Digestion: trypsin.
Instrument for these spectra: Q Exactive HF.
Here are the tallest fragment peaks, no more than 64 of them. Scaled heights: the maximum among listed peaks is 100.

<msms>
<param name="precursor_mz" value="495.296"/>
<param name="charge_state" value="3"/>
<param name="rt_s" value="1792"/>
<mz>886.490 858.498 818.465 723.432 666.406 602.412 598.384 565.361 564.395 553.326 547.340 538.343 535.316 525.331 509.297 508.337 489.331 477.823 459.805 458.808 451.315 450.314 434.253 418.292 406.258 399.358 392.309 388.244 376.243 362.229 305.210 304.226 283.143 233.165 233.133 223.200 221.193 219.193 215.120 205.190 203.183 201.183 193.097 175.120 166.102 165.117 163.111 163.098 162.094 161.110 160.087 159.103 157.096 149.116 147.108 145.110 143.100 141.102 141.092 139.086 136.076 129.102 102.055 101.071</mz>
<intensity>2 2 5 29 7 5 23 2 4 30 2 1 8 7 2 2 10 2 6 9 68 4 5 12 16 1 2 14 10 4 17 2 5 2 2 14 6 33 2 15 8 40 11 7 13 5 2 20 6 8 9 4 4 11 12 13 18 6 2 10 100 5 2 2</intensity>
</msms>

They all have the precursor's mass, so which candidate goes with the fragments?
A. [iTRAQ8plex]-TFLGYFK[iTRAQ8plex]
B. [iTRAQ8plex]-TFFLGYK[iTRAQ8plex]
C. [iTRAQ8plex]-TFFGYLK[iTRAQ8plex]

Choice A, [iTRAQ8plex]-TFLGYFK[iTRAQ8plex]. Matched ions (b and y): 8 for A, 3 for B and 4 for C.

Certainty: 99%
Annotation: 451.315 (y1), 598.384 (y2), 818.465 (y4), 406.258 (b1), 553.326 (b2), 666.406 (b3), 723.432 (b4), 886.490 (b5), 535.316 (b2-H2O), 525.331 (a2), 858.498 (a5), 136.076 (imm(Y)), 305.210 (intact tag)